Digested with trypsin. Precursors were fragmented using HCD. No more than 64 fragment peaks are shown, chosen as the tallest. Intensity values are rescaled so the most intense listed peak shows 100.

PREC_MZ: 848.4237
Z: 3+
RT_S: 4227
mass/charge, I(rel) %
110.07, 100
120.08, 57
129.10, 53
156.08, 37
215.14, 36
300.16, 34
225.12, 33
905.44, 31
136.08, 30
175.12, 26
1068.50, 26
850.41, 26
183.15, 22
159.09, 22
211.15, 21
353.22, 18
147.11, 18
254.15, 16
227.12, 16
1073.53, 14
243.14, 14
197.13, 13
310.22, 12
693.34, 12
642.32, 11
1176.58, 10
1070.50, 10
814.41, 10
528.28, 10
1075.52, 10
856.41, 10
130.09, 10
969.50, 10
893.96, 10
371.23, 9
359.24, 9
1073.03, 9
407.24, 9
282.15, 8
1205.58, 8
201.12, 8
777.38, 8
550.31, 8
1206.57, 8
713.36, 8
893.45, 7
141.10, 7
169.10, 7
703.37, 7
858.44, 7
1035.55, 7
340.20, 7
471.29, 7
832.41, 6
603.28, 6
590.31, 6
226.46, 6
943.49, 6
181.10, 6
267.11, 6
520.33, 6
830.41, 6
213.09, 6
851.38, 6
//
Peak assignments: 156.08: y1 +H, 227.12: y2 +A, 340.20: y3 +L, 528.28: y5 +TS, 642.32: y6 +N, 713.36: y7 +A, 814.41: y8 +T, 1075.52: y11 +GGF, 1176.58: y12 +T, 1073.03: y20^2+, 243.14: b2 +EL, 300.16: b3 +G, 225.12: b2-H2O, 282.15: b3-H2O, 215.14: a2, 183.15: internal PI-CO, 197.13: internal VP, 201.12: internal SL, 211.15: internal PI, 254.15: internal GVP, 310.22: internal VPI, 693.34: internal PIVMHD, 110.07: imm. H, 120.08: imm. F, 136.08: imm. Y, 1073.53: y20^2+ isotope
Ranked matches: {"ELGVPIVMHDYLTGGFTANTSLAH": "99%"}
Modifications: none
Theoretical neutral mass: 2542.2526 Da
Precursor error: -1.3 ppm
Share of listed intensity explained: 56%
Backbone bonds with an ion: 12 of 23
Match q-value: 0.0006
Measured neutral mass: 2542.249 Da
Cleavage: one end was not made by the enzyme